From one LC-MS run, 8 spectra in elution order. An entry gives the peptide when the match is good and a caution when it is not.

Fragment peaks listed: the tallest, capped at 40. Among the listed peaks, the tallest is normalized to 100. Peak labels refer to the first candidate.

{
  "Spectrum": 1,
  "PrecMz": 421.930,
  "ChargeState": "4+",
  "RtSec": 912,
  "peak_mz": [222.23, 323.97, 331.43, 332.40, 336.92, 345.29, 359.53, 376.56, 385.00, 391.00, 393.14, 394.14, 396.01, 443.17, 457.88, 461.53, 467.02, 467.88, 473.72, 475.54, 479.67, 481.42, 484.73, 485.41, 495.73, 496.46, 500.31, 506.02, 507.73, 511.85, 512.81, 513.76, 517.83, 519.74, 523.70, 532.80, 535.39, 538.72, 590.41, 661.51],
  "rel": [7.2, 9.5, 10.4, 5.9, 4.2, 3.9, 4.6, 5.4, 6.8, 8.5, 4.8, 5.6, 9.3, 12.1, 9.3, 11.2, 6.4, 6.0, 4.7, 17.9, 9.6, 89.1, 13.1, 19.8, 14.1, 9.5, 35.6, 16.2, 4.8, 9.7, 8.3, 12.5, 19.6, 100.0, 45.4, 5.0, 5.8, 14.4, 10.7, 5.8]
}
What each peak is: 590.41 is y5, 661.51 is y6, 331.43 is y6²⁺, 484.73 is y8²⁺, 535.39 is y9²⁺, 481.42 is y12³⁺, 519.74 is y13³⁺, 443.17 is y11³⁺ or y4-H2O, 513.76 is b13³⁺ or y13-H2O³⁺
Candidate sequences: {"[+57.0215]-ADDKETC[+57.0215]FAEEGKK": "50%", "ADDKE[+57.0215]TC[+57.0215]FAEEGKK": "10%", "AD[+57.0215]DKETC[+57.0215]FAEEGKK": "5%", "ADD[+57.0215]KETC[+57.0215]FAEEGKK": "5%"}

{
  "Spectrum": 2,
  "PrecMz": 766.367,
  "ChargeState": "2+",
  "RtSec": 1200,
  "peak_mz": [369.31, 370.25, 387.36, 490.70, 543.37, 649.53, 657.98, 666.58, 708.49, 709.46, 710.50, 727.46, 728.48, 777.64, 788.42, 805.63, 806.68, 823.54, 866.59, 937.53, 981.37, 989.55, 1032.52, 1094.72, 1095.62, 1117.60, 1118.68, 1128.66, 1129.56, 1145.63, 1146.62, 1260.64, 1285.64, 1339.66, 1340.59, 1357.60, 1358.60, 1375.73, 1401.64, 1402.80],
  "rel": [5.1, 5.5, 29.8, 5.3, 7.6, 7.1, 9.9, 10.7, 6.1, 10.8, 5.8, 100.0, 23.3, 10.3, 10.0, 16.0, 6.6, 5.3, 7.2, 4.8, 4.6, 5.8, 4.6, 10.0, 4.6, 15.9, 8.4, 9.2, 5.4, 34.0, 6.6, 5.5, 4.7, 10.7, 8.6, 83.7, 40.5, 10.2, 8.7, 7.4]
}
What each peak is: 387.36 is y3, 543.37 is y5, 727.46 is y7, 649.53 is b6, 805.63 is b7, 989.55 is b9, 1145.63 is b11, 1357.60 is b13, 369.31 is y3-H2O, 370.25 is y3-NH3, 709.46 is y7-H2O, 866.59 is y8-NH3, 1401.64 is y13-NH3, 788.42 is b7-NH3, 1128.66 is b11-NH3, 1339.66 is b13-H2O, 1117.60 is a11, 728.48 is y7 iso1, 806.68 is b7 iso1, 1129.56 is b11-NH3 iso1, 1146.62 is b11 iso1, 1340.59 is b13-H2O iso1, 1358.60 is b13 iso1, 1402.80 is y13-NH3 iso1
Candidate sequences: {"IYGNSNRPSGVPDR": "90%"}
Molecular formula: C64H102N22O22
Bonds covered: 5 of 13
Specificity: one end was not made by the enzyme

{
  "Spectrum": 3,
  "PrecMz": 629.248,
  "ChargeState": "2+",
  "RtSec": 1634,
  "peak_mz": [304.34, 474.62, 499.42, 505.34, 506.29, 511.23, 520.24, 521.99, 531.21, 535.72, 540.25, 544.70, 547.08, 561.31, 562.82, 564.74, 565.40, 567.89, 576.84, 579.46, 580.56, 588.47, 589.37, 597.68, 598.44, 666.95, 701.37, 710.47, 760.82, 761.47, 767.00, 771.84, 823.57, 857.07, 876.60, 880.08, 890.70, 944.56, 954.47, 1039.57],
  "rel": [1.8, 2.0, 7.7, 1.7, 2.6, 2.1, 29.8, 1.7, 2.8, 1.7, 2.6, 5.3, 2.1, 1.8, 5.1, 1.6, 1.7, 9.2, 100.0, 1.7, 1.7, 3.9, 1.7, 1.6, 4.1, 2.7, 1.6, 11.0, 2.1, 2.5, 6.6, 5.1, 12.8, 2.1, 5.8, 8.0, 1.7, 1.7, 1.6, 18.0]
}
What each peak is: 761.47 is b6, 876.60 is b7, 1039.57 is b8, 520.24 is b8²⁺, 576.84 is b9²⁺, 567.89 is b9-H2O²⁺
Candidate sequences: {"RM[+15.9949]PC[+57.0215]AEDYLS": "99%"}
Molecular formula: C51H80N14O19S2
Bonds covered: 4 of 9
Specificity: one end was not made by the enzyme

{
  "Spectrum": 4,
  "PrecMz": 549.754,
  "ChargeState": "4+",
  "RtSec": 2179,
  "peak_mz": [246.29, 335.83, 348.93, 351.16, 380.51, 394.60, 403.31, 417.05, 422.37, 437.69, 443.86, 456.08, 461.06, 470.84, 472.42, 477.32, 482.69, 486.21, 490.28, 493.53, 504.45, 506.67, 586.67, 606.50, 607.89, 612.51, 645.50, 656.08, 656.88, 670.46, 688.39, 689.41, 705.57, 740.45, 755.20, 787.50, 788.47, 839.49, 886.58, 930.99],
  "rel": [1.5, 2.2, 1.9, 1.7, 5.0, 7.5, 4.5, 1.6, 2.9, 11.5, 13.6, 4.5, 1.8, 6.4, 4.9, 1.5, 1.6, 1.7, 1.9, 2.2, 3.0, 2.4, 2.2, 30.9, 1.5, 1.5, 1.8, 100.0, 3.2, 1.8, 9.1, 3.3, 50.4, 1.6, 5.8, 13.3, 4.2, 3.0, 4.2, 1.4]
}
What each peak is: 472.42 is y4, 456.08 is y7²⁺, 606.50 is y10²⁺, 656.08 is y11²⁺, 437.69 is y11³⁺, 705.57 is y12²⁺, 470.84 is y12³⁺, 755.20 is y13²⁺, 688.39 is b6, 787.50 is b7, 886.58 is b8, 443.86 is b8²⁺, 493.53 is b9²⁺, 689.41 is b6 iso1, 788.47 is b7 iso1
Candidate sequences: {"TPEVTC[+57.0215]VVVDVSH[+57.0215]EDPEVK": "15%", "TPEVTC[+57.0215]VVVD[+57.0215]VSHEDPEVK": "10%", "TPEVTC[+57.0215]VVVDVSHE[+57.0215]DPEVK": "5%", "TPEVTC[+57.0215]VVVDVSHED[+57.0215]PEVK": "5%"}

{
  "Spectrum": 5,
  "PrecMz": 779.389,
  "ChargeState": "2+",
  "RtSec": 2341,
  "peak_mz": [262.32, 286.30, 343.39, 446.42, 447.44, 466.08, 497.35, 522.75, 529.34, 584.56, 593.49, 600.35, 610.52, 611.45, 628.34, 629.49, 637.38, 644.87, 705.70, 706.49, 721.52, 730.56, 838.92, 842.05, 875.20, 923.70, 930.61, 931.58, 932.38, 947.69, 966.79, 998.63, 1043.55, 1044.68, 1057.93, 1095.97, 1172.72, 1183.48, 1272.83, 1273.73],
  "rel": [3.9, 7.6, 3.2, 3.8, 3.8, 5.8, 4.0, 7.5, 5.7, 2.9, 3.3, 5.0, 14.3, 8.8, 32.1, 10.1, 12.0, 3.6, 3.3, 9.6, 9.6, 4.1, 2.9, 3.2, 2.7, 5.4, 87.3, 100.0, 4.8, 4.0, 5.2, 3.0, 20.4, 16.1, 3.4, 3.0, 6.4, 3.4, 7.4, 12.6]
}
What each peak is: 262.32 is y2, 446.42 is y4, 930.61 is y8, 466.08 is y8²⁺, 1043.55 is y9, 1272.83 is y11, 286.30 is b2, 628.34 is b5, 497.35 is b4-H2O, 610.52 is b5-H2O, 600.35 is a5, 629.49 is b5 iso1, 1044.68 is y9 iso1
Candidate sequences: {"VWTQLPQC[+57.0215]VAIDK": "99%"}
Molecular formula: C70H112N18O20S
Bonds covered: 5 of 12
Specificity: one end was not made by the enzyme

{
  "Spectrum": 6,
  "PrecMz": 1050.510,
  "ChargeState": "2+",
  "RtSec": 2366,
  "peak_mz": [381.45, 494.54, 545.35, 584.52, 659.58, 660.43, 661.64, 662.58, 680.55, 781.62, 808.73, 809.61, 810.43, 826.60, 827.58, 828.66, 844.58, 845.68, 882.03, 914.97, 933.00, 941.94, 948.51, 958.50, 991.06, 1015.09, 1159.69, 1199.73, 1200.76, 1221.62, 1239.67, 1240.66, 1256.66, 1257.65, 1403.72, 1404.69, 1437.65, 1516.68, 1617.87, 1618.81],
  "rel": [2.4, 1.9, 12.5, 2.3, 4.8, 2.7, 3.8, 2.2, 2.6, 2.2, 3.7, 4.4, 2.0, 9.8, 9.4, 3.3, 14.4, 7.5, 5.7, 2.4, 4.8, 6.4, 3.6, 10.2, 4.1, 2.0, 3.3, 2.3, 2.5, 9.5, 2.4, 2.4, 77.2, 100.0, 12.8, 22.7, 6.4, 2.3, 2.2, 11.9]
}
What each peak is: 1159.69 is y10, 1256.66 is y11, 1403.72 is y12, 1516.68 is y13, 1617.87 is y14, 809.61 is y14²⁺, 1015.09 is y18²⁺, 584.52 is b6, 844.58 is b8, 1239.67 is y11-NH3, 680.55 is b7-NH3, 826.60 is b8-H2O, 845.68 is b8 iso1
Candidate sequences: {"ANPTVTLFPPSSE[+57.0215]ELQANK": "20%", "ANPTVTLFPPSSEE[+57.0215]LQANK": "15%"}

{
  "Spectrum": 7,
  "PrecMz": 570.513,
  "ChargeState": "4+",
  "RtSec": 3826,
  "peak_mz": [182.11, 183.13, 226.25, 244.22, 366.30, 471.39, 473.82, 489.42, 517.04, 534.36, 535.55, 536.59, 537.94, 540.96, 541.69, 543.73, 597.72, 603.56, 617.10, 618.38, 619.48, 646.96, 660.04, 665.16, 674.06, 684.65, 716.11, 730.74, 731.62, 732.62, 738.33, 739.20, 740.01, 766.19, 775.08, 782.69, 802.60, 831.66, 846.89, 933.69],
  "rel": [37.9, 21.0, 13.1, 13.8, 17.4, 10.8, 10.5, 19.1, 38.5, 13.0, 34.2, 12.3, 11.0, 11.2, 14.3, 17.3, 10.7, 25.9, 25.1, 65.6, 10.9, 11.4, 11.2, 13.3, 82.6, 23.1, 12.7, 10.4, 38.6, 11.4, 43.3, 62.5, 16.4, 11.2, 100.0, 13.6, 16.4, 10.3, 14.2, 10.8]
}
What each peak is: 489.42 is y4, 618.38 is y5, 731.62 is y6, 366.30 is y6²⁺, 802.60 is y7, 933.69 is y8, 738.33 is y12²⁺, 535.55 is b9²⁺, 674.06 is b11²⁺, 775.08 is b13²⁺, 831.66 is b14²⁺, 665.16 is b11-H2O²⁺, 766.19 is b13-H2O²⁺, 471.39 is y4-H2O or b8²⁺, 619.48 is y5 iso1, 732.62 is y6 iso1
Candidate sequences: {"VQLSNDFDEYIMAIEQTIK with a sodium ion in place of a proton (+21.982 Da) (unlocalised)": "40%"}

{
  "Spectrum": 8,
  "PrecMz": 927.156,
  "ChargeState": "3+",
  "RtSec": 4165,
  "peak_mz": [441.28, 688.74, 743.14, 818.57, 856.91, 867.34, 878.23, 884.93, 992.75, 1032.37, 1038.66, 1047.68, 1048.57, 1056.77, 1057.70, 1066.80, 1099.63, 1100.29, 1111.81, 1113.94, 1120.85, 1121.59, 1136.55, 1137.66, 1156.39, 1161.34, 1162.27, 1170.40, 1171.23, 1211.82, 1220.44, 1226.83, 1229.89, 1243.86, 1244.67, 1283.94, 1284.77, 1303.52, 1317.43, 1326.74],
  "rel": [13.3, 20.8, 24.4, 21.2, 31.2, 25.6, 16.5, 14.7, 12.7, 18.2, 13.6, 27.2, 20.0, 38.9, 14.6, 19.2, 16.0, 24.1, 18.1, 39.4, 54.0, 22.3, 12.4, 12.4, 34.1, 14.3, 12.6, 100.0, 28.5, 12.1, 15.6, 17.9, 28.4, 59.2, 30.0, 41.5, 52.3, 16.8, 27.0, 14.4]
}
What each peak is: 867.34 is y14²⁺, 1056.77 is y17²⁺, 1120.85 is y18²⁺, 1226.83 is y20²⁺, 1283.94 is y21²⁺, 856.91 is y21³⁺, 1032.37 is b18²⁺, 688.74 is b18³⁺, 1113.94 is b19²⁺, 1243.86 is b21²⁺, 1317.43 is b22²⁺, 1111.81 is y18-H2O²⁺, 441.28 is y3 or b4, 1047.68 is b9 or y17-H2O²⁺, 1161.34 is b20-H2O²⁺ or y19-H2O²⁺, 1170.40 is y19²⁺ or b20²⁺
Candidate sequences: {"IVDLVKELDRDTVFALVNYIFFK plus a sodium ion in place of a proton (+21.982 Da), site not determined": "90%"}

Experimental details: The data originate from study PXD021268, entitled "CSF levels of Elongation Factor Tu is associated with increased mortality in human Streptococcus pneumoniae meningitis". The sample was sourced from Homo sapiens. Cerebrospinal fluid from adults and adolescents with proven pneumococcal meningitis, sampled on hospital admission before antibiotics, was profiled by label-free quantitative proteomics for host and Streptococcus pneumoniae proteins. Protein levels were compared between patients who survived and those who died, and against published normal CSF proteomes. The sample: material: cerebrospinal fluid; clinical group: pneumococcal meningitis; time: hospital admission, before antibiotics. The peptides result from digestion with trypsin. Mass spectrometer: LTQ Orbitrap. Fragmentation method: CID. Fragment masses are of low resolution, good to about 0.5 m/z.